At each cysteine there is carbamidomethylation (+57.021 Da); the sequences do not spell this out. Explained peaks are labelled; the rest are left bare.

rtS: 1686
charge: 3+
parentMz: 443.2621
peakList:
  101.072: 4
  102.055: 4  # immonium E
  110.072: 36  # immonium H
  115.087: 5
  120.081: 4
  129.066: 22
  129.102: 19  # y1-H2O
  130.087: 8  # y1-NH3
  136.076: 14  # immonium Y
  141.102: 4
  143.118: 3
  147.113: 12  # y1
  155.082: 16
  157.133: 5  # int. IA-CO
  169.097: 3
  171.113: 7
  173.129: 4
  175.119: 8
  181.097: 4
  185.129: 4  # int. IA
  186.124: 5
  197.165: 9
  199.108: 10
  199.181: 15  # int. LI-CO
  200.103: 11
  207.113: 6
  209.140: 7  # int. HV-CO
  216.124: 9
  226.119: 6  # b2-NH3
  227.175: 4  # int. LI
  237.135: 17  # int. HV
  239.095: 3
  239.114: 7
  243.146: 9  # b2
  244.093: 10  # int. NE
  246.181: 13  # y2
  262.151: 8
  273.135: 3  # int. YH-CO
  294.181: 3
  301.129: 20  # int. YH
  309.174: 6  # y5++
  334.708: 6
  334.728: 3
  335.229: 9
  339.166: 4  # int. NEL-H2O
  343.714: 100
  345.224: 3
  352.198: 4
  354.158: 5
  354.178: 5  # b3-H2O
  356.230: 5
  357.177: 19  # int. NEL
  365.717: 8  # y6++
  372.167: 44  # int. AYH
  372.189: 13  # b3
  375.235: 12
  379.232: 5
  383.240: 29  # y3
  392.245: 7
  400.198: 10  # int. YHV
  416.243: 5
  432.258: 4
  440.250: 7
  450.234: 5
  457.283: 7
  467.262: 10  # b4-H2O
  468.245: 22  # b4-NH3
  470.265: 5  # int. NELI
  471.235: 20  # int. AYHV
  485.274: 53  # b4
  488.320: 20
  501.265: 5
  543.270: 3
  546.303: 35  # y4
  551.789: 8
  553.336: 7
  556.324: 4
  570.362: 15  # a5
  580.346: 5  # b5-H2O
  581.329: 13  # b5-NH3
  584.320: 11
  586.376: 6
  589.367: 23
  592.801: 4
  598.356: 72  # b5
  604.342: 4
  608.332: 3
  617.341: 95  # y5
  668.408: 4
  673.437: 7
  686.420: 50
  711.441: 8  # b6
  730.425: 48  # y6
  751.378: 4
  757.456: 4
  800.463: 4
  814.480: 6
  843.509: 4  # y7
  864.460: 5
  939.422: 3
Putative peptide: KNELIIAYHVK
Conf.: 99%
Lower-ranked matches: none found
Elemental formula: C62H102N16O16; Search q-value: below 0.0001; Neutral mass: 1326.764 Da

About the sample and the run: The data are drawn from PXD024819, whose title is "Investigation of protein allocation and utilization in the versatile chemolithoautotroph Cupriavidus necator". Sample origin: Cupriavidus necator H16. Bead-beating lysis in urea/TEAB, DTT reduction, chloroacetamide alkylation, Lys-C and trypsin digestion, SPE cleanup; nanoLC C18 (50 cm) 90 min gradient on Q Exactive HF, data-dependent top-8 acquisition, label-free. Recorded for this sample: strain: H16 (DSM 428); genome: GCA_000009285.2; material: whole cells; setting: chemostat steady state; medium: minimal medium, ammonium limitation (fructose carbon source); dilution rate: 0.20 per hour. The enzyme used for digestion was trypsin. The fragmentation method was HCD, and the measurements were made on Q Exactive HF.